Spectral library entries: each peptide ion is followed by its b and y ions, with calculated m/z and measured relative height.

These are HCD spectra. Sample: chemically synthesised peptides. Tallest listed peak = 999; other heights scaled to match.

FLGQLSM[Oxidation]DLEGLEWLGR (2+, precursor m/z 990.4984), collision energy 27
(175.119,120) <y1>
(232.140,749) <y2>
(261.160,490) <b2>
(318.181,90) <b3>
(345.224,480) <y3>
(446.240,509) <b4>
(531.304,689) <y4>
(559.324,290) <b5>
(646.356,60) <b6>
(660.346,539) <y5>
(711.340,20) <y12 2+>
(767.882,60) <y13 2+>
(773.430,140) <y6>
(793.391,50) <b7>
(830.452,969) <y7>
(831.911,50) <y14 2+>
(860.422,210) <y15 2+>
(908.418,150) <b8>
(916.964,60) <y16 2+>
(959.495,579) <y8>
(1021.502,80) <b9>
(1072.579,340) <y9>
(1150.545,70) <b10>
(1187.605,410) <y10>
(1207.566,20) <b11>
(1320.650,60) <b12>
(1334.641,300) <y11>
(1421.673,999) <y12>
(1449.693,60) <b13>
(1534.757,410) <y13>
(1635.772,10) <b14>
(1719.837,130) <y15>

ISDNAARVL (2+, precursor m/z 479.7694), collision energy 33
(132.102,50) <y1>
(201.123,190) <b2>
(231.170,20) <y2>
(316.150,20) <b3>
(364.688,10) <b7 2+>
(387.271,100) <y3>
(458.309,300) <y4>
(501.230,10) <b5>
(529.346,250) <y5>
(643.389,509) <y6>
(728.369,20) <b7>
(758.416,559) <y7>
(827.437,80) <b8>
(845.448,999) <y8>

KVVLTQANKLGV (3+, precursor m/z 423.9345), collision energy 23
(118.086,100) <y1>
(175.108,150) <y2>
(228.171,30) <b2>
(265.668,20) <y5 2+>
(271.189,60) <b5 2+>
(288.192,40) <y3>
(301.187,80) <y6 2+>
(327.239,290) <b3>
(335.218,40) <b6 2+>
(365.216,80) <y7 2+>
(370.737,30) <b7 2+>
(415.740,50) <y8 2+>
(416.287,140) <y4>
(440.323,719) <b4>
(472.282,20) <y9 2+>
(491.806,10) <b9 2+>
(530.330,659) <y5>
(541.371,300) <b5>
(548.348,60) <b10 2+>
(576.859,130) <b11 2+>
(601.367,999) <y6>
(669.429,240) <b6>
(729.425,130) <y7>
(740.466,30) <b7>
(830.473,10) <y8>
(854.509,10) <b8>

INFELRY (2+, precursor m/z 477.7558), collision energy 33
(182.081,60) <y1>
(228.134,260) <b2>
(338.182,90) <y2>
(364.192,30) <y5 2+>
(451.266,509) <y3>
(580.309,320) <y4>
(727.377,999) <y5>
(841.420,969) <y6>

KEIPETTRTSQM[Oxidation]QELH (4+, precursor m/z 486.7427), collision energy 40
(156.077,999) <y1>
(258.145,80) <b2>
(269.161,230) <y2>
(337.152,10) <y5 2+>
(371.229,410) <b3>
(398.203,80) <y3>
(468.282,100) <b4>
(492.896,20) <y12 3+>
(526.262,50) <y4>
(528.788,10) <b9 2+>
(572.304,60) <b10 2+>
(597.324,60) <b5>
(623.796,10) <y10 2+>
(636.333,40) <b11 2+>
(673.297,30) <y5>
(674.320,30) <y11 2+>

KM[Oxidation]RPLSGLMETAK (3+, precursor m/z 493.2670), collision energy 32
(147.113,999) <y1>
(218.150,352) <y2>
(290.144,37) <y5 2+>
(319.198,352) <y3>
(321.691,37) <b5 2+>
(346.686,74) <y6 2+>
(365.207,37) <b6 2+>
(393.718,74) <b7 2+>
(432.239,37) <b3>
(448.240,204) <y4>
(450.260,241) <b8 2+>
(515.780,241) <b9 2+>
(523.781,19) <y10 2+>
(529.292,19) <b4>
(579.281,463) <y5>
(580.302,388) <b10 2+>
(601.832,222) <y11 2+>
(630.826,278) <b11 2+>
(642.376,148) <b5>
(666.344,204) <b12 2+>
(675.349,666) <y12 2+>
(692.365,93) <y6>
(749.386,241) <y7>
(786.429,56) <b7>
(836.418,185) <y8>
(899.513,93) <b8>
(949.502,37) <y9>
(1030.554,37) <b9>
(1046.555,37) <y10>
(1159.596,37) <b10>

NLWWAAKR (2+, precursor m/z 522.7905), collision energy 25
(175.119,100) <y1>
(228.134,400) <b2>
(303.214,30) <y2>
(374.251,100) <y3>
(409.227,749) <y6 2+>
(414.214,400) <b3>
(445.288,330) <y4>
(465.769,210) <y7 2+>
(600.293,40) <b4>
(631.367,979) <y5>
(671.330,30) <b5>
(742.367,10) <b6>
(817.447,999) <y6>

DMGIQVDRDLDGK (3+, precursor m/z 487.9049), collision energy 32
(147.113,146) <y1>
(204.134,839) <y2>
(247.075,240) <b2>
(304.096,186) <b3>
(319.161,120) <y3>
(352.190,13) <y6 2+>
(409.704,27) <y7 2+>
(432.245,107) <y4>
(459.238,80) <y8 2+>
(523.267,346) <y9 2+>
(547.272,27) <y5>
(579.809,120) <y10 2+>
(608.320,999) <y11 2+>
(673.840,27) <y12 2+>
(703.373,67) <y6>
(818.400,107) <y7>
(917.469,160) <y8>
(1045.527,107) <y9>

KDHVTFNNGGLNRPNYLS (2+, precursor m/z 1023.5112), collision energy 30
(110.071,195) <immonium H>
(244.129,122) <b2>
(381.188,426) <b3>
(480.257,828) <b4>
(581.304,292) <b5>
(593.293,219) <y5>
(728.373,244) <b6>
(863.437,171) <y7>
(901.950,999) <y16 2+>
(914.448,280) <b16 2+>
(956.458,171) <b8>
(959.464,634) <y17 2+>
(970.990,828) <b17 2+>
(1090.564,268) <y10>
(1204.607,219) <y11>
(1318.650,329) <y12>
(1465.718,292) <y13>
(1566.766,390) <y14>

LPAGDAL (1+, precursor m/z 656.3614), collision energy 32
(203.139,50) <y2>
(211.144,310) <b2>
(282.181,210) <b3>
(339.203,120) <b4>
(375.187,30) <y4>
(446.225,50) <y5>
(454.230,370) <b5>
(525.267,300) <b6>
(543.277,999) <y6>

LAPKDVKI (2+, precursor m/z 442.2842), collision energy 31
(132.102,220) <y1>
(185.128,410) <b2>
(260.197,170) <y2>
(350.224,999) <y6 2+>
(359.265,190) <y3>
(385.742,200) <y7 2+>
(474.292,110) <y4>
(525.303,120) <b5>
(602.387,150) <y5>
(624.372,60) <b6>
(699.440,639) <y6>
(770.477,200) <y7>

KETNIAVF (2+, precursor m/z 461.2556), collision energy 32
(166.086,999) <y1>
(258.145,80) <b2>
(265.155,240) <y2>
(293.663,20) <b5 2+>
(329.182,210) <b6 2+>
(359.193,40) <b3>
(473.235,360) <b4>
(563.319,10) <y5>
(586.320,819) <b5>
(657.357,679) <b6>
(756.425,210) <b7>

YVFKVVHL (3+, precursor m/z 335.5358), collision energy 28
(132.102,130) <y1>
(263.139,120) <b2>
(269.161,999) <y2>
(298.200,150) <y5 2+>
(368.229,410) <y3>
(371.734,480) <y6 2+>
(410.207,20) <b3>
(421.268,210) <y7 2+>
(467.298,529) <y4>
(595.393,709) <y5>
(637.371,10) <b5>
(742.461,260) <y6>